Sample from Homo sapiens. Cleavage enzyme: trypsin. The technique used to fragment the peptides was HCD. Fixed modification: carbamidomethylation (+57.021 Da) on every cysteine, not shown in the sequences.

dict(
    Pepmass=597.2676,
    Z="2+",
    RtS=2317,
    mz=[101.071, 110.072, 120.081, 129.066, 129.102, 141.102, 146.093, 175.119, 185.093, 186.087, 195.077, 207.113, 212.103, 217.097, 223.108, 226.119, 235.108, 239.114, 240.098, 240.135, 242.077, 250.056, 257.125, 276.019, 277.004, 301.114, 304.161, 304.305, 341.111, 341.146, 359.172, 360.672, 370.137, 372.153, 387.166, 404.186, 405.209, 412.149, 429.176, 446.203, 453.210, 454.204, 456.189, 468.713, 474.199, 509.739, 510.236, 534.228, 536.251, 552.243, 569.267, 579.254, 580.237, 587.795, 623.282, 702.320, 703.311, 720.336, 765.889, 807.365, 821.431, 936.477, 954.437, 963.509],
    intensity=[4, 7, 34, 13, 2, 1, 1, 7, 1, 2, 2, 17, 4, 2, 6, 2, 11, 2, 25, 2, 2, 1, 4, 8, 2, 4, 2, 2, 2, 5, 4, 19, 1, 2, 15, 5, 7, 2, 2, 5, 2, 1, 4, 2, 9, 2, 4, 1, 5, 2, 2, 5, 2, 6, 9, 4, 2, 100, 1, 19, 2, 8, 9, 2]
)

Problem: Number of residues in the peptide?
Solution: The peptide is 10 residues long.

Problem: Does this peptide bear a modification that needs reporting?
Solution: Yes. Mods: cyclisation to pyroglutamate on the N-terminus.

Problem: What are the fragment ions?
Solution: 175.119 is y1; 304.161 is y2; 405.209 is y3; 536.251 is y4; 623.282 is y5; 720.336 is y6; 360.672 is y6++; 807.365 is y7; 404.186 is y7++; 954.437 is y8; 240.098 is b2; 387.166 is b3; 474.199 is b4; 702.320 is y6-H2O; 703.311 is y6-NH3; 468.713 is y8-H2O++; 370.137 is b3-NH3; 456.189 is b4-H2O; 212.103 is a2; 359.172 is a3; 446.203 is a4; 185.093 is internal-SP; 207.113 is internal-FS-CO; 217.097 is internal-FS-H2O; 235.108 is internal-FS; 101.071 is immonium Q; 120.081 is immonium F

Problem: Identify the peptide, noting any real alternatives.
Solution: (pyro)-QQFSPSMTER
Certainty: confident

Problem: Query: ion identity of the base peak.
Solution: The signal at m/z 720.336 is annotated y6: the last 6 residues (PSMTER), charge 1+.

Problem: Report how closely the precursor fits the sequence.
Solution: By calculation the m/z is 597.2664, which means an error of +2.0 ppm.

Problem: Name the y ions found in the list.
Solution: y1, y2, y3, y4, y5, y6, y7 and y8.

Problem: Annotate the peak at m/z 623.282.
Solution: The signal at m/z 623.282 corresponds to y5, namely the last 5 residues (SMTER), charge 1+.